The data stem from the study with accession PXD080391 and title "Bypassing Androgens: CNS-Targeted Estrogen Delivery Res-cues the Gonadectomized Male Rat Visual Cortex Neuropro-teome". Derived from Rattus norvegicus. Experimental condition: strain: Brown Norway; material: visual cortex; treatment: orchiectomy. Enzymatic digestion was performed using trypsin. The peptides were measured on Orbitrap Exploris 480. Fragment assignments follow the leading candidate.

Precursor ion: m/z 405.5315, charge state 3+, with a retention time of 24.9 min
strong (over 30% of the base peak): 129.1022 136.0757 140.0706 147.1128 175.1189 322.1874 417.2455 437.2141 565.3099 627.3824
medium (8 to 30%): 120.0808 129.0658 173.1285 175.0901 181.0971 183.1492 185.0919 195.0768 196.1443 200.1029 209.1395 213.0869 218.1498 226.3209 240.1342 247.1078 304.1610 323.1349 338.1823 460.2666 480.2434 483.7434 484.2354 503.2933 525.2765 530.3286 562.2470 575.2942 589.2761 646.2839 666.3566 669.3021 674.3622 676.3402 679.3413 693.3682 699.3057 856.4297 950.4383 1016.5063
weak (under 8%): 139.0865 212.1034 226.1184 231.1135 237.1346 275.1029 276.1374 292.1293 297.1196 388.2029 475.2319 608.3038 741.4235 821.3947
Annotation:
y1	175.1189
y2	322.1874
y3	437.2141
y4	565.3099
y5	693.3682
y6	856.4297
y5-NH3	676.3402
y5-H2O²⁺	338.1823
y7-H2O²⁺	483.7434
y7-NH3²⁺	484.2354
b2-H2O	213.0869
immonium F	120.0808
immonium Y	136.0757
First choice: ETQYQKDFR
Estimated probability: 99%
Chemical formula: C53H79N15O18
Calculated mass: 1213.5728 Da
Cleavages seen: 6 of 8
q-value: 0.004
Protein's organism: Rattus norvegicus
Looks chimeric with: AQM[+15.9949]KNPILER, 3+, precursor 405.89. Ions: b2 200.1029, y2 304.1610, y3 417.2455, b4 475.2319, y4 530.3286, b5 589.2761, y5 627.3824, y6 741.4235